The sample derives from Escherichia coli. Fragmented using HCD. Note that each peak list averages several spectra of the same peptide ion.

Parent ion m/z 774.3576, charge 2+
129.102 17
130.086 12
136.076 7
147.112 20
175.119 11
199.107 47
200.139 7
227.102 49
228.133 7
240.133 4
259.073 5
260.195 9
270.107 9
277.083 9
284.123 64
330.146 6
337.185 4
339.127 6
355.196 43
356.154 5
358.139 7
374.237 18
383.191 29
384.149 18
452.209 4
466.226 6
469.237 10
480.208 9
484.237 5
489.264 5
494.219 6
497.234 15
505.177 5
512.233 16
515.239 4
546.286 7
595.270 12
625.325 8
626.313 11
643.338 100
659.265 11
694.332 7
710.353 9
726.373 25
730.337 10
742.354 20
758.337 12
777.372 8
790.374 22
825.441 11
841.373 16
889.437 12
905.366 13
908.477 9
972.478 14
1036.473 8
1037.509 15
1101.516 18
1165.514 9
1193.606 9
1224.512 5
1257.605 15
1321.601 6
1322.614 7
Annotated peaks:
129.102,y1-H2O
130.086,y1-NH3
147.112,y1
199.107,a2
200.139,int. NI-CO
227.102,b2
228.133,int. NI
259.073,int. EM(ox)-H2O
260.195,y2
270.107,int. PGD
277.083,int. EM(ox)
284.123,b3
355.196,a4
374.237,y3
383.191,b4
384.149,int. PGDN
484.237,a5
489.264,y4
494.219,b5-H2O
497.234,int. PGDNI
512.233,b5
546.286,y5
595.270,b6-CH4SO
625.325,y6-H2O
626.313,y6-NH3
643.338,y6
659.265,b6
694.332,b7-CH4SO
726.373,y7-CH4SO
730.337,a7
742.354,precursor-CH4SO 2+
758.337,b7
790.374,y7
825.441,y8-CH4SO
841.373,b8-CH4SO
889.437,y8
905.366,b8
972.478,y9-CH4SO
1036.473,y9
1101.516,y10-CH4SO
1165.514,y10
1224.512,b12-CH4SO
1257.605,y12-CH4SO
1321.601,y12
1322.614,y12 13C
Leading candidate: PEGVEM(ox)VM(ox)PGDNIK, probability 0.99
Elemental formula: C64H106N16O24S2
Explained intensity: 85%
Order not shown by the fragments: P1-E2